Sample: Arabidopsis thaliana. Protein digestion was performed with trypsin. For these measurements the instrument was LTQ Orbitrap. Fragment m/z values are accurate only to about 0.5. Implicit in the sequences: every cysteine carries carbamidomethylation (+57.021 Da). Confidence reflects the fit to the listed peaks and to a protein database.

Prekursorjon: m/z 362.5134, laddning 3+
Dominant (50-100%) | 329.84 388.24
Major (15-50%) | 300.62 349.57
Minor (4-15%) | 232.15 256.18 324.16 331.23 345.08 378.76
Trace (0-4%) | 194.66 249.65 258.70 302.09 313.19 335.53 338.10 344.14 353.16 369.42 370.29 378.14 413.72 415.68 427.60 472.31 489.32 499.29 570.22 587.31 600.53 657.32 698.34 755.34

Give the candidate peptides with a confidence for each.
RVS[Phospho]FQGVGR
Assignment confidence: 99%
Close rivals: none

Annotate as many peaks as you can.
194.66 = y4²⁺ | 232.15 = y2 | 256.18 = b2 | 258.70 = y5²⁺ | 300.62 = b5-H3PO4²⁺ | 313.19 = y3-H2O | 324.16 = y6-NH3²⁺ | 329.84 = parent-H3PO4³⁺ | 331.23 = y3 | 349.57 = b5²⁺ | 378.14 = b6²⁺ | 378.76 = b7-H3PO4²⁺ | 388.24 = y4 | 427.60 = b7²⁺ | 472.31 = b4-H3PO4 | 499.29 = y5-NH3 | 570.22 = b4 | 657.32 = b6-H3PO4 | 698.34 = b5 | 755.34 = b6